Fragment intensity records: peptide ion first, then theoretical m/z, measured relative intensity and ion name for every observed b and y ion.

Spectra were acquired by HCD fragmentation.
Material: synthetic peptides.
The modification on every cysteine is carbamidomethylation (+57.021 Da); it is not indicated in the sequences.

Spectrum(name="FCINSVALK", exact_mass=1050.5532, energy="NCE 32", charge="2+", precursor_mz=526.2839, msms={147.113: (14, "y1"), 260.197: (11, "y2"), 308.106: (58, "b2"), 331.234: (23, "y3"), 372.734: (1, "y7 2+"), 421.190: (3, "b3"), 430.302: (7, "y4"), 452.750: (12, "y8 2+"), 517.334: (14, "y5"), 535.233: (1, "b4"), 622.265: (1, "b5"), 631.377: (57, "y6"), 721.334: (1, "b6"), 744.461: (100, "y7"), 792.371: (1, "b7"), 904.492: (33, "y8")})

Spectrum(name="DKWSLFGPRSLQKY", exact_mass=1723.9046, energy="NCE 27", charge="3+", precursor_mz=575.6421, msms={182.081: (22, "y1"), 244.129: (32, "b2"), 310.176: (15, "y2"), 389.200: (1, "b6 2+"), 417.711: (1, "b7 2+"), 430.208: (15, "b3"), 438.235: (1, "y3"), 446.256: (1, "y7 2+"), 474.767: (5, "y8 2+"), 517.241: (3, "b4"), 544.288: (1, "b9 2+"), 548.301: (10, "y9 2+"), 551.319: (1, "y4"), 587.804: (1, "b10 2+"), 604.843: (10, "y10 2+"), 630.325: (6, "b5"), 638.351: (1, "y5"), 644.346: (6, "b11 2+"), 648.359: (53, "y11 2+"), 708.375: (20, "b12 2+"), 741.399: (100, "y12 2+"), 772.423: (9, "b13 2+"), 777.393: (2, "b6"), 834.414: (1, "b7"), 891.505: (1, "y7"), 948.526: (2, "y8"), 1095.595: (1, "y9"), 1208.679: (1, "y10")})

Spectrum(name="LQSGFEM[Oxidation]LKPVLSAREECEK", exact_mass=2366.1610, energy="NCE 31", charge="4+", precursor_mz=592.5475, msms={147.113: (10, "y1"), 242.150: (22, "b2"), 329.182: (3, "b3"), 436.186: (2, "y3"), 439.887: (2, "y11 3+"), 569.292: (5, "y14 3+"), 574.294: (4, "b10 2+"), 612.306: (7, "y15 3+"), 659.327: (36, "y11 2+"), 661.329: (9, "y16 3+"), 680.336: (16, "y17 3+"), 709.347: (100, "y18 3+"), 723.375: (12, "y12 2+"), 723.887: (9, "b13 2+"), 741.026: (3, "b19 3+"), 752.033: (7, "y19 3+"), 759.405: (7, "b14 2+"), 779.917: (10, "y13 2+"), 853.434: (6, "y14 2+"), 917.956: (3, "y15 2+")})

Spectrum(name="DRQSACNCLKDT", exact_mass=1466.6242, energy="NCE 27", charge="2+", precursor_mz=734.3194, msms={235.092: (1, "y2"), 272.135: (2, "b2"), 363.187: (17, "y3"), 400.194: (2, "b3"), 416.672: (3, "b7 2+"), 476.271: (3, "y4"), 487.226: (3, "b4"), 496.687: (12, "b8 2+"), 553.229: (3, "b9 2+"), 558.263: (7, "b5"), 617.277: (8, "b10 2+"), 636.302: (2, "y5"), 674.790: (100, "b11 2+"), 676.806: (21, "y11 2+"), 718.294: (7, "b6"), 750.345: (3, "y6"), 832.337: (9, "b7"), 910.376: (2, "y7"), 981.413: (1, "y8"), 992.367: (16, "b8"), 1068.445: (1, "y9"), 1105.451: (47, "b9"), 1196.503: (1, "y10"), 1233.546: (3, "b10")})

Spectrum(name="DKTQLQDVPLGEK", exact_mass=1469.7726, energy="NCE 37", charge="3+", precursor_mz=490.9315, msms={147.113: (18, "y1"), 173.092: (1, "b3 2+"), 237.121: (1, "b4 2+"), 244.129: (11, "b2"), 272.160: (17, "y5 2+"), 276.155: (6, "y2"), 333.177: (45, "y3"), 345.177: (6, "b3"), 446.261: (22, "y4"), 473.235: (20, "b4"), 543.314: (100, "y5"), 586.320: (9, "b5"), 642.382: (9, "y6"), 714.378: (3, "b6"), 757.409: (13, "y7"), 829.405: (15, "b7"), 885.468: (1, "y8")})

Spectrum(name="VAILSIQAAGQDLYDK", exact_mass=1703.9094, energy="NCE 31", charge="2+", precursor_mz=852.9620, msms={147.113: (10, "y1"), 171.113: (43, "b2"), 262.140: (26, "y2"), 284.197: (100, "b3"), 397.281: (16, "b4"), 425.203: (37, "y3"), 484.313: (20, "b5"), 538.287: (26, "y4"), 554.767: (1, "y10 2+"), 597.397: (4, "b6"), 611.309: (1, "y11 2+"), 653.314: (25, "y5"), 711.367: (1, "y13 2+"), 725.456: (4, "b7"), 781.373: (9, "y6"), 796.493: (4, "b8"), 838.394: (68, "y7"), 909.431: (72, "y8"), 980.468: (85, "y9"), 1108.527: (50, "y10"), 1221.611: (36, "y11"), 1308.643: (71, "y12"), 1421.727: (21, "y13"), 1534.811: (1, "y14")})

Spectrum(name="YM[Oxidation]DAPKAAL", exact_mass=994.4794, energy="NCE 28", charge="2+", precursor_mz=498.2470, msms={132.102: (26, "y1"), 203.139: (18, "y2"), 311.106: (34, "b2"), 397.181: (7, "b7 2+"), 402.271: (4, "y4"), 416.715: (22, "y8 2+"), 426.133: (22, "b3"), 432.700: (16, "b8 2+"), 497.170: (22, "b4"), 499.324: (63, "y5"), 570.361: (25, "y6"), 685.388: (100, "y7"), 722.318: (3, "b6"), 793.355: (15, "b7"), 832.423: (22, "y8"), 864.392: (20, "b8")})

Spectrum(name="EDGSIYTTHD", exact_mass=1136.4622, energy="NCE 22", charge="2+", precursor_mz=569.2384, msms={134.045: (1, "y1"), 245.077: (7, "b2"), 271.104: (5, "y2"), 302.098: (2, "b3"), 318.635: (1, "y5 2+"), 372.151: (8, "y3"), 375.177: (3, "y6 2+"), 389.130: (5, "b4"), 418.693: (1, "y7 2+"), 447.204: (2, "y8 2+"), 473.199: (41, "y4"), 502.214: (4, "b5"), 502.720: (1, "b9 2+"), 504.717: (1, "y9 2+"), 636.262: (100, "y5"), 665.278: (2, "b6"), 749.346: (25, "y6"), 766.325: (1, "b7"), 836.378: (5, "y7"), 893.400: (17, "y8"), 1008.427: (3, "y9")})

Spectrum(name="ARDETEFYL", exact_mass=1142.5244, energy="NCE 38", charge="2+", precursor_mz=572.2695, msms={132.102: (16, "y1"), 228.146: (3, "b2"), 295.165: (15, "y2"), 343.172: (5, "b3"), 472.215: (7, "b4"), 573.263: (7, "b5"), 702.305: (100, "b6"), 849.374: (42, "b7"), 1012.437: (5, "b8")})

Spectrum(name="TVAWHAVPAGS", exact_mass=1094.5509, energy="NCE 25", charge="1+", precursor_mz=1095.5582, msms={272.160: (1, "b3"), 331.161: (2, "y4"), 458.240: (1, "b4"), 595.299: (13, "b5"), 638.326: (11, "y7"), 666.336: (41, "b6"), 765.404: (100, "b7"), 824.405: (2, "y8"), 862.457: (1, "b8"), 895.442: (2, "y9"), 933.494: (4, "b9"), 990.516: (2, "b10")})

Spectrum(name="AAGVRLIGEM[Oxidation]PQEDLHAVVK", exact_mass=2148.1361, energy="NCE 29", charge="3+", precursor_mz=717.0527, msms={143.081: (9, "b2"), 147.113: (24, "y1"), 200.103: (4, "b3"), 246.181: (20, "y2"), 277.176: (2, "y5 2+"), 299.171: (4, "b4"), 333.719: (3, "y6 2+"), 345.250: (9, "y3"), 391.232: (2, "y7 2+"), 416.287: (12, "y4"), 434.256: (16, "b9 2+"), 455.272: (5, "b5"), 507.774: (19, "b10 2+"), 519.783: (3, "y9 2+"), 553.346: (15, "y5"), 568.309: (100, "y10 2+"), 620.329: (4, "b12 2+"), 641.827: (13, "y11 2+"), 666.430: (11, "y6"), 681.441: (43, "b7"), 684.851: (4, "b13 2+"), 706.348: (3, "y12 2+"), 734.859: (5, "y13 2+"), 738.462: (10, "b8"), 742.364: (2, "b14 2+"), 781.457: (20, "y7"), 798.906: (2, "b15 2+"), 847.943: (2, "y15 2+"), 867.505: (76, "b9"), 902.954: (11, "b17 2+"), 910.499: (37, "y8"), 952.488: (16, "b18 2+"), 1002.023: (9, "b19 2+"), 1004.038: (11, "y18 2+"), 1014.540: (81, "b10"), 1038.558: (9, "y9"), 1039.557: (6, "y19 2+"), 1135.611: (68, "y10")})

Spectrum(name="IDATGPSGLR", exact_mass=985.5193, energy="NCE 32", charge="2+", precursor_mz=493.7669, msms={175.119: (8, "y1"), 229.118: (76, "b2"), 265.158: (9, "y5 2+"), 288.203: (1, "y2"), 293.669: (3, "y6 2+"), 300.155: (18, "b3"), 344.193: (3, "y7 2+"), 345.224: (4, "y3"), 401.203: (3, "b4"), 432.257: (5, "y4"), 458.225: (1, "b5"), 529.309: (47, "y5"), 586.331: (100, "y6"), 687.378: (62, "y7"), 758.416: (92, "y8"), 873.442: (78, "y9")})